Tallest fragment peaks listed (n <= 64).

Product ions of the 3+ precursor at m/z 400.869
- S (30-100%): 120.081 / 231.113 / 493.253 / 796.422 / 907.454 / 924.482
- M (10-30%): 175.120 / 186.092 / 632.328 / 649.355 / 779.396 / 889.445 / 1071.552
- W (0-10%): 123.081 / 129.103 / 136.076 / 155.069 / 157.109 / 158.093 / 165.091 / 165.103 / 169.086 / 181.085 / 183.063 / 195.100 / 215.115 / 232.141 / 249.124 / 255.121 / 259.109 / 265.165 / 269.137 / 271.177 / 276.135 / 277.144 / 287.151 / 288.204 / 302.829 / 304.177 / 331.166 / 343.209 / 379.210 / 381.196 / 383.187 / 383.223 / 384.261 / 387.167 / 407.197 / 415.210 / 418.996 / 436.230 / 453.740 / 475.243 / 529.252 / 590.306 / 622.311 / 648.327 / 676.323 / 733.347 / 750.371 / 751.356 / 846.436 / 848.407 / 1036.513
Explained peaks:
* 175.120 = y(1)
* 232.141 = y(2)
* 379.210 = y(3)
* 436.230 = y(4)
* 493.253 = y(5)
* 649.355 = y(6)
* 796.422 = y(7)
* 924.482 = y(8)
* 1071.552 = y(9)
* 383.187 = b(6)++
* 157.109 = y(1)-H2O
* 158.093 = y(1)-NH3
* 215.115 = y(2)-NH3
* 632.328 = y(6)-NH3
* 779.396 = y(7)-NH3
* 907.454 = y(8)-NH3
* 259.109 = b(2)-H2O
* 387.167 = b(3)-H2O
* 249.124 = a(2)
* 276.135 = int. FQ
* 304.177 = int. FR
* 120.081 = Imm-F
Shortlist:
#1 EFQFRGGFGR (prob. 99%)
Chemical formula: C55H77N17O14
Explained intensity: 68%
Bonds covered: 9 of 9
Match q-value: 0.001
Organism: Homo sapiens
Precursor neutral mass: 1199.585 Da

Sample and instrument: The sample was obtained from Homo sapiens. Conditions of this sample: material: lung tumor tissue; clinical group: non-small cell lung carcinoma; extract: MHC class I immunoprecipitation (W6/32), eluted peptides. The workflow contained no protease digestion step. MS/MS acquired on orbitrap.